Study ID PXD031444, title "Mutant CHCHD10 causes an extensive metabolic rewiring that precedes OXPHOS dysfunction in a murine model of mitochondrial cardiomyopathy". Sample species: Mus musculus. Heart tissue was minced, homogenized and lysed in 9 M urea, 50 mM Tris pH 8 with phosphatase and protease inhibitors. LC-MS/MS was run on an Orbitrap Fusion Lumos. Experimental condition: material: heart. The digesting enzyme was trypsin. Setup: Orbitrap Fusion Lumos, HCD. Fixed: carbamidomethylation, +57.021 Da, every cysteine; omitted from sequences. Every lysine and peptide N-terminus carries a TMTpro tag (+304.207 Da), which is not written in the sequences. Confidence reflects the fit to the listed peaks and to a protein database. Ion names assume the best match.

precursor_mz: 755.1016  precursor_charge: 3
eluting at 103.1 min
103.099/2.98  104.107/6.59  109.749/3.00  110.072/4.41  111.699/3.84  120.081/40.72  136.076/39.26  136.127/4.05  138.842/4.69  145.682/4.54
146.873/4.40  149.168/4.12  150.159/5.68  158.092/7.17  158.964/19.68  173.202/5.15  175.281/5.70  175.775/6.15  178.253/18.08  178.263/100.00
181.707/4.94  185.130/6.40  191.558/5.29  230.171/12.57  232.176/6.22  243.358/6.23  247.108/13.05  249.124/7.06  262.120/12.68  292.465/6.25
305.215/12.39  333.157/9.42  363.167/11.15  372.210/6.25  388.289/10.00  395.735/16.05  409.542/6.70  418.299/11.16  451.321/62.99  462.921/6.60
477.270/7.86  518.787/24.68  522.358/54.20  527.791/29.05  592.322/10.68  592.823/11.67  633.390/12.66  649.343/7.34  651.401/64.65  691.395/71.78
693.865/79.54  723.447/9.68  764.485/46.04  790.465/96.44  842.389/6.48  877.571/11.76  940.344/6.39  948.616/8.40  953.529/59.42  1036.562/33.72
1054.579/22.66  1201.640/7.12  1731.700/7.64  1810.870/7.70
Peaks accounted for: imm(F) = 120.081, imm(Y) = 136.076, int(AL) = 185.130, int(TF) = 249.124, int(FN) = 262.120, tag ion = 305.215, int(FNA) = 333.157, int(TFN) = 363.167, b1 = 418.299, y1 = 451.321, y2 = 522.358, y3-H2O = 633.390, y3 = 651.401, b4 = 691.395, y4 = 764.485, b5 = 790.465, y5 = 877.571, y6 = 948.616, b6 = 953.529, b7-H2O = 1036.562, b7 = 1054.579, b8 = 1201.640
Possible identities:
* LSADVYTFNALIEAK	secure, 99%
PTMs: only the fixed ones
Calculated mass: 2262.2757 Da
Backbone bonds with an ion: 12 of 14
Species: Mus musculus
Neutral mass: 2262.283 Da
Order not shown by the fragments: S2-D4